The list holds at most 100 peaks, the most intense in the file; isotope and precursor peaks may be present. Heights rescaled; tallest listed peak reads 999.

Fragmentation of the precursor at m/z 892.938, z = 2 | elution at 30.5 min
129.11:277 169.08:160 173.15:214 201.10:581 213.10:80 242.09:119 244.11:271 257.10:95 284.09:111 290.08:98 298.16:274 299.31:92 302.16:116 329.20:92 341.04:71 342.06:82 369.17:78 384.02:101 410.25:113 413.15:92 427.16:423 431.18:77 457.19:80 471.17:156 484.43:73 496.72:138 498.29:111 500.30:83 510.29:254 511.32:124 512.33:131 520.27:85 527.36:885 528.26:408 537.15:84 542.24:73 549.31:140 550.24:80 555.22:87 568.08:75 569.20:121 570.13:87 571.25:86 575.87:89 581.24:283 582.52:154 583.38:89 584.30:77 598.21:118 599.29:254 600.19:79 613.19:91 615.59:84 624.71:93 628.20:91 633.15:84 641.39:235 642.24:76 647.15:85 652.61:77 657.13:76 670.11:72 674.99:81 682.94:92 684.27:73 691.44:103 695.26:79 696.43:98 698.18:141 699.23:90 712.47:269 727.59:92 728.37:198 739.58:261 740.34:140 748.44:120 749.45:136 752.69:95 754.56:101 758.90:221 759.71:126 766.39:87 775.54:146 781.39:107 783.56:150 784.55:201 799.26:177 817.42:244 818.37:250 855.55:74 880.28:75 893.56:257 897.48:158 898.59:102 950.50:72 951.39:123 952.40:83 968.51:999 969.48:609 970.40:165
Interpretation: LKAAQEAANAPAEETAEA [99%]
Calculated monoisotopic mass: 1783.8588 Da
Bond coverage: 9 of 17
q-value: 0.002
Protein: 30S ribosomal protein S16 (rpsP, A0ABU5LND6)
Precursor neutral mass: 1783.861 Da
Fragment annotation:
- 201.10: y2-H2O+
- 242.09: b2+
- 290.08: y3+
- 484.43: a5+
- 512.33: b5+
- 520.27: y5+
- 641.39: b6+
- 642.24: b6+ isotope
- 695.26: b7-NH3+
- 712.47: b7+
- 766.39: b8-NH3+
- 783.56: b8+
- 817.42: y8+
- 897.48: b9+
- 898.59: b9+ isotope
- 950.50: b10-H2O+
- 968.51: b10+
- 969.48: b10+ isotope

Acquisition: The study's record names Rhizobium sp. Leaf68 and Sphingomonas sp. Leaf257. Proteins were cut into peptides with trypsin. Instrument: Orbitrap Fusion (fragmentation by HCD). Fragment m/z values are accurate only to about 0.5.